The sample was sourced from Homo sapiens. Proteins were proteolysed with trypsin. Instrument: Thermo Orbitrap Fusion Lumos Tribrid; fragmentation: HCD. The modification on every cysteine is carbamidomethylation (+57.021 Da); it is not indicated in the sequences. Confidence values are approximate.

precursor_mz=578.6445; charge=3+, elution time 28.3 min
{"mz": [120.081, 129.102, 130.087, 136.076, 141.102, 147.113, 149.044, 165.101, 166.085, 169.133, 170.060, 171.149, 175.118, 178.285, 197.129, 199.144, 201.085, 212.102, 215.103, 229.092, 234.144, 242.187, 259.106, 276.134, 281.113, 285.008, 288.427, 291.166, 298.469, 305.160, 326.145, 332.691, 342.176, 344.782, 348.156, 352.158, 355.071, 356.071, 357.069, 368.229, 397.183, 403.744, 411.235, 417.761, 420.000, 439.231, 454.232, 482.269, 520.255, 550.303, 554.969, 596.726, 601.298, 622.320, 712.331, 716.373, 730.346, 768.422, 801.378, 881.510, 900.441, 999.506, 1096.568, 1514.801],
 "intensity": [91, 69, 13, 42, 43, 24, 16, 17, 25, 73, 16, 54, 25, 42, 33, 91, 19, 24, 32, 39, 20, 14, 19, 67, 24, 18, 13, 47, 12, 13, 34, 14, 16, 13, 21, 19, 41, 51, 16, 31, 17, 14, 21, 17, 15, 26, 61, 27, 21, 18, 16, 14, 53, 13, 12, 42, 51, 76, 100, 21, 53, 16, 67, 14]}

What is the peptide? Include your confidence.
1. APNNLKPVVAEFYGSK (confidence 0.99)

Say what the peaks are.
147.113 = y1+ +K, 234.144 = y2+ +S, 291.166 = y3+ +G, 454.232 = y4+ +Y, 601.298 = y5+ +F, 730.346 = y6+ +E, 801.378 = y7+ +A, 900.441 = y8+ +V, 999.506 = y9+ +V, 1096.568 = y10+ +P, 554.969 = y15+++, 397.183 = b4+, 129.102 = y1-H2O+, 130.087 = y1-NH3+, 712.331 = y6-H2O+, 141.102 = a2+, 326.145 = int. PNN, 342.176 = int. NNL, 348.156 = int. AEF, 439.231 = int. PNNL, 120.081 = immonium F, 136.076 = immonium Y